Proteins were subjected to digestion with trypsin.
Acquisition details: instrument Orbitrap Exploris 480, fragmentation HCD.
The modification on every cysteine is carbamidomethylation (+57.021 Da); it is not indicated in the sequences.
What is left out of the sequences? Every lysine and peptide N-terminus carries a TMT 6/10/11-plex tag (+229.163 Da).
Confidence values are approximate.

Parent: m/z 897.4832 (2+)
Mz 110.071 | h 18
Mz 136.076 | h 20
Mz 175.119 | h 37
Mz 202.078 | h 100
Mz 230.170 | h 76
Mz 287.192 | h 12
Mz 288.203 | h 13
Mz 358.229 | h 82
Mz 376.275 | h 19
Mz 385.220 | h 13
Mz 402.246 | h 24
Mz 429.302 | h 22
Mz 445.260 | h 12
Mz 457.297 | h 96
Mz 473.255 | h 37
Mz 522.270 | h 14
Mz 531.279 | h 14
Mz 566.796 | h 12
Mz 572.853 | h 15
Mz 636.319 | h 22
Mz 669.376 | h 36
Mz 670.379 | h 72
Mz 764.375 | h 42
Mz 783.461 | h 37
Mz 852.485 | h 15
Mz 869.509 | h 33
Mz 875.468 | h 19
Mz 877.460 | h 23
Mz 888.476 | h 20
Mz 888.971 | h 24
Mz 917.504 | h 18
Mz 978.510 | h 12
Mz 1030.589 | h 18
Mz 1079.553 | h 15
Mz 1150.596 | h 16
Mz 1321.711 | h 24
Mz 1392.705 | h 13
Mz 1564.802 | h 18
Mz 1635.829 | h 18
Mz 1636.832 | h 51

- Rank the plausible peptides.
  GGEYQLTTALENLR
Confidence in the match: 99%

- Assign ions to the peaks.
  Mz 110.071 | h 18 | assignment ?
Mz 136.076 | h 20 | assignment imm. Y
Mz 175.119 | h 37 | assignment y1
Mz 202.078 | h 100 | assignment ?
Mz 230.170 | h 76 | assignment intact tag
Mz 287.192 | h 12 | assignment b1
Mz 288.203 | h 13 | assignment y2
Mz 358.229 | h 82 | assignment ?
Mz 376.275 | h 19 | assignment ?
Mz 385.220 | h 13 | assignment y3-NH3
Mz 402.246 | h 24 | assignment y3
Mz 429.302 | h 22 | assignment ?
Mz 445.260 | h 12 | assignment a3
Mz 457.297 | h 96 | assignment ?
Mz 473.255 | h 37 | assignment b3
Mz 522.270 | h 14 | assignment ?
Mz 531.279 | h 14 | assignment ?
Mz 566.796 | h 12 | assignment ?
Mz 572.853 | h 15 | assignment ?
Mz 636.319 | h 22 | assignment b4
Mz 669.376 | h 36 | assignment ?
Mz 670.379 | h 72 | assignment ?
Mz 764.375 | h 42 | assignment b5
Mz 783.461 | h 37 | assignment ?
Mz 852.485 | h 15 | assignment ?
Mz 869.509 | h 33 | assignment ?
Mz 875.468 | h 19 | assignment ?
Mz 877.460 | h 23 | assignment b6
Mz 888.476 | h 20 | assignment precursor-H2O^2
Mz 888.971 | h 24 | assignment precursor-NH3^2
Mz 917.504 | h 18 | assignment y8
Mz 978.510 | h 12 | assignment b7
Mz 1030.589 | h 18 | assignment y9
Mz 1079.553 | h 15 | assignment b8
Mz 1150.596 | h 16 | assignment b9
Mz 1321.711 | h 24 | assignment y11
Mz 1392.705 | h 13 | assignment ?
Mz 1564.802 | h 18 | assignment ?
Mz 1635.829 | h 18 | assignment ?
Mz 1636.832 | h 51 | assignment ?

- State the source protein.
  Nucleotidyltransferase (EU348_19880, A0A411DSG1, Chryseobacterium indologenes), residues 192 to 205 (shared; other genes: 3).